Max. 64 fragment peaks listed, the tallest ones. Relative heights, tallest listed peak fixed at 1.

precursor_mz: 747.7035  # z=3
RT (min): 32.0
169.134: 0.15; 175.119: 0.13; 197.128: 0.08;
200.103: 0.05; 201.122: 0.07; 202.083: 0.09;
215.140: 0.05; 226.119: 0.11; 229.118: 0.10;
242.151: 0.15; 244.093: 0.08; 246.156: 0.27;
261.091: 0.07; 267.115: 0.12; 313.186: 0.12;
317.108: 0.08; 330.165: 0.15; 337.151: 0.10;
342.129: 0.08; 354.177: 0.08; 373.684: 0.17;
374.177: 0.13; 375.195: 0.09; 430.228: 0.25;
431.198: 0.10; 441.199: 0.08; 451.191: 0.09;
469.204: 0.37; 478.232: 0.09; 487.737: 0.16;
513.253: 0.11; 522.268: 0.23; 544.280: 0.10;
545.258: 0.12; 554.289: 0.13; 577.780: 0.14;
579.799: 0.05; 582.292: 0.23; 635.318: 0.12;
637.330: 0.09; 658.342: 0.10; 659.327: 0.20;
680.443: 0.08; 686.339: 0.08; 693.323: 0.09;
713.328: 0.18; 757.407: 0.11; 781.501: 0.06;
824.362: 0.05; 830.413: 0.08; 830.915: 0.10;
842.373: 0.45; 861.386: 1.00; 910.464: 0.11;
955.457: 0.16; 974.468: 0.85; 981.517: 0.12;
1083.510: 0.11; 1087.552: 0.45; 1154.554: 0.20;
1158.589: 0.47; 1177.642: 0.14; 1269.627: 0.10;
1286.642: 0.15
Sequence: (pyro)-QNKDLMELQALIDSHFEAR
Chance of being right: 0.99
Not ruled out: none
Formula: C97H153N27O32S
Monoisotopic mass: 2240.0896 Da
Precursor error: -0.4 ppm
Matched intensity: 76%
Backbone bonds with an ion: 16 of 18
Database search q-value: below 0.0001
Protein match: Troponin T, fast skeletal muscle (TNNT3, P45378)
Measured neutral mass: 2240.089 Da
Ions assigned:
169.134: 0.15 = unknown; 175.119: 0.13 = y(1); 197.128: 0.08 = unknown;
200.103: 0.05 = internal-QA; 201.122: 0.07 = internal-DL-CO; 202.083: 0.09 = unknown;
215.140: 0.05 = unknown; 226.119: 0.11 = unknown; 229.118: 0.10 = internal-DL;
242.151: 0.15 = internal-LQ; 244.093: 0.08 = unknown; 246.156: 0.27 = y(2);
261.091: 0.07 = internal-ME; 267.115: 0.12 = unknown; 313.186: 0.12 = internal-LQA;
317.108: 0.08 = unknown; 330.165: 0.15 = y(5)++; 337.151: 0.10 = b(3)-NH3;
342.129: 0.08 = unknown; 354.177: 0.08 = b(3); 373.684: 0.17 = y(6)++;
374.177: 0.13 = internal-LME; 375.195: 0.09 = y(3); 430.228: 0.25 = unknown;
431.198: 0.10 = y(7)++; 441.199: 0.08 = unknown; 451.191: 0.09 = b(4)-H2O;
469.204: 0.37 = b(4); 478.232: 0.09 = b(8)++; 487.737: 0.16 = y(8)++;
513.253: 0.11 = unknown; 522.268: 0.23 = y(4); 544.280: 0.10 = y(9)++;
545.258: 0.12 = unknown; 554.289: 0.13 = unknown; 577.780: 0.14 = b(10)++;
579.799: 0.05 = y(10)++; 582.292: 0.23 = b(5); 635.318: 0.12 = y(11)-NH3++;
637.330: 0.09 = unknown; 658.342: 0.10 = unknown; 659.327: 0.20 = y(5);
680.443: 0.08 = unknown; 686.339: 0.08 = unknown; 693.323: 0.09 = unknown;
713.328: 0.18 = b(6); 757.407: 0.11 = unknown; 781.501: 0.06 = unknown;
824.362: 0.05 = b(7)-H2O; 830.413: 0.08 = y(14)++; 830.915: 0.10 = y(14)++ iso1;
842.373: 0.45 = b(7); 861.386: 1.00 = y(7); 910.464: 0.11 = unknown;
955.457: 0.16 = b(8); 974.468: 0.85 = y(8); 981.517: 0.12 = unknown;
1083.510: 0.11 = b(9); 1087.552: 0.45 = y(9); 1154.554: 0.20 = b(10);
1158.589: 0.47 = y(10); 1177.642: 0.14 = unknown; 1269.627: 0.10 = y(11)-NH3;
1286.642: 0.15 = y(11)

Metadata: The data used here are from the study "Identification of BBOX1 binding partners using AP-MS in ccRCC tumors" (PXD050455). Sample origin: Homo sapiens. Sample conditions: material: cell-derived xenograft tumor; extract: HA-agarose immunoprecipitate, tryptic digest. Proteolytic enzyme: trypsin. Spectra were acquired by HCD fragmentation; the instrument was Q Exactive HF.